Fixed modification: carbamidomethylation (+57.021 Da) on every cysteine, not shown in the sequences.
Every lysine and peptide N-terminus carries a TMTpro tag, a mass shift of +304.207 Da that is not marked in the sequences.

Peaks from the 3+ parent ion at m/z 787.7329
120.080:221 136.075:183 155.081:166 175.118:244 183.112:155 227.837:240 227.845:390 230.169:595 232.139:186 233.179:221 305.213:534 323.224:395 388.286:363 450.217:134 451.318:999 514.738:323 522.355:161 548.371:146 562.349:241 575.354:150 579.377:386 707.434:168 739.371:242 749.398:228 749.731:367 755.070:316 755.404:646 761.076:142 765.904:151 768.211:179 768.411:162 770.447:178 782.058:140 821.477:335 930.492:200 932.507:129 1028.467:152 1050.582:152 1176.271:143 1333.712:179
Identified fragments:
- 305.213: tag ion
- 450.217: b5(2+)
- 451.318: y1
- 514.738: b6(2+)
- 562.349: y2-NH3
- 579.377: y2
- 707.434: y3
- 755.070: p-H3PO4(3+)
- 755.404: p-H3PO4(3+) iso1
- 782.058: p-NH3(3+)
- 821.477: y4
- 930.492: b6-H3PO4
- 932.507: y5-NH3
- 1028.467: b6
- 1050.582: y6
- 1333.712: y8
Ranked matches:
1) ARS[Phospho]AEEPWTQNQQK, 99%
Mods: phosphorylation on S3
Formula: C86[13C]14H160N25[15N]4O34P
Monoisotopic mass: 2360.1771 Da
Mass error: -0.1 ppm
Intensity explained: 47%
Backbone bonds with an ion: 7 of 13
Protein: DnaJ homolog subfamily C member 1 (DNAJC1, Q96KC8)
Species: Homo sapiens
Order not fixed by the main ion series: A1-E5, P7-W8, T9-Q10

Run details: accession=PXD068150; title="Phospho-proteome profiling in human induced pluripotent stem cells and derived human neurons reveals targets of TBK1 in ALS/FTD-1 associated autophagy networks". organism=Homo sapiens. Experimental condition: method: TMTpro 18-plex, Orbitrap HCD MS2. Proteins were subjected to digestion with trypsin. The fragmentation method was HCD.